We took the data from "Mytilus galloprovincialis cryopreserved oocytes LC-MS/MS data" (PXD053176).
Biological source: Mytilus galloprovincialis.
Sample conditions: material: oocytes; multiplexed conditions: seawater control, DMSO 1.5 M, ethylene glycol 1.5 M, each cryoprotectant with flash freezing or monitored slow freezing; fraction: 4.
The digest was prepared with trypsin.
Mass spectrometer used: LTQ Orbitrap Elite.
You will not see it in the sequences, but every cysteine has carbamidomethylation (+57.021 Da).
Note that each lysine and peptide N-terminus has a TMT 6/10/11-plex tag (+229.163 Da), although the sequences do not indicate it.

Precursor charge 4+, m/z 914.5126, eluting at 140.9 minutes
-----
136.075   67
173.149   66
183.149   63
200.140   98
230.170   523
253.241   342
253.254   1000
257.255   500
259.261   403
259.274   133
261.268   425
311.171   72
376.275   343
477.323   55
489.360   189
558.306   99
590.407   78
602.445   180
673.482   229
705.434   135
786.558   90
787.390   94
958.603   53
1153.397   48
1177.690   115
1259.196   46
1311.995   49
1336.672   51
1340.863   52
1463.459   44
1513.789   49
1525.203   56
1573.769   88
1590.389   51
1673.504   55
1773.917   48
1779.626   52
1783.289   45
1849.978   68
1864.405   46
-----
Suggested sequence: VNDNNKDAEDKPIQALDEGDIALLK (90%)
Modified residues: only the fixed ones; Chemical formula: C148[13C]16H272N36[15N]4O52; Calculated mass: 3654.0287 Da; Precursor mass error: -2.0 ppm; Share of listed intensity explained: 30%; Bonds covered: 8 of 24; Protein match: 26S proteasome regulatory subunit 7 (MGAL_10B022921, A0A8B6D816); Order not fixed by the main ion series: V1-D3, N4-D10, K11-E18, G19-D20
Assigned peaks: 230.170 (intact tag), 376.275 (y1), 489.360 (y2), 558.306 (b3), 602.445 (y3), 673.482 (y4), 786.558 (y5), 787.390 (b10++), 958.603 (y7), 1573.769 (b10)